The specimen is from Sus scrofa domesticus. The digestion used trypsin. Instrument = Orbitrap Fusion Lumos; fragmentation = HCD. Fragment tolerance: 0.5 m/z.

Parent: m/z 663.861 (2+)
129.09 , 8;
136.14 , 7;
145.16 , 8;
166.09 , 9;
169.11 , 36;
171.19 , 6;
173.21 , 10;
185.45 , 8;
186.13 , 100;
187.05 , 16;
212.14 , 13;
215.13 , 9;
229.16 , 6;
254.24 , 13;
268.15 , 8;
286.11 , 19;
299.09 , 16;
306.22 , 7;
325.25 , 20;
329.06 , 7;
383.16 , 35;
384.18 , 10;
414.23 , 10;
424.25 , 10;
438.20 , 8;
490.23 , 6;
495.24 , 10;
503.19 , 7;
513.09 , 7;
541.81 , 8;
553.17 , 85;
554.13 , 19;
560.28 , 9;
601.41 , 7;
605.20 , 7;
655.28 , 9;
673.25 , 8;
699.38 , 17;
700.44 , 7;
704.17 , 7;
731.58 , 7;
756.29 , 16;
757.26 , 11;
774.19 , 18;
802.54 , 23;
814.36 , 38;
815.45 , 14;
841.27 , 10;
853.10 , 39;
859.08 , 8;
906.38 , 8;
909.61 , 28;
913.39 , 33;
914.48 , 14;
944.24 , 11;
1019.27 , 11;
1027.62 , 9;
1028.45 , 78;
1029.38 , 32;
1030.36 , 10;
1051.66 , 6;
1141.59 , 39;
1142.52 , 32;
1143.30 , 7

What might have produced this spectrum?
GQIDVDGFAVLGK(+8) (confidence 0.99)

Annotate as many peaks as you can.
  212.14 y(2)+
  325.25 y(3)+
  424.25 y(4)+
  699.38 y(7)+
  814.36 y(8)+
  913.39 y(9)+
  1028.45 y(10)+
  1141.59 y(11)+
  186.13 b(2)+
  299.09 b(3)+
  414.23 b(4)+
  513.09 b(5)+
  169.11 b(2)-NH3+
  495.24 y(5)+ or b(5)-H2O+
  700.44 y(7)+ M+1
  815.45 y(8)+ M+1
  914.48 y(9)+ M+1
  1029.38 y(10)+ M+1
  1142.52 y(11)+ M+1

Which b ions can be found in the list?
b2, b3, b4 and b5.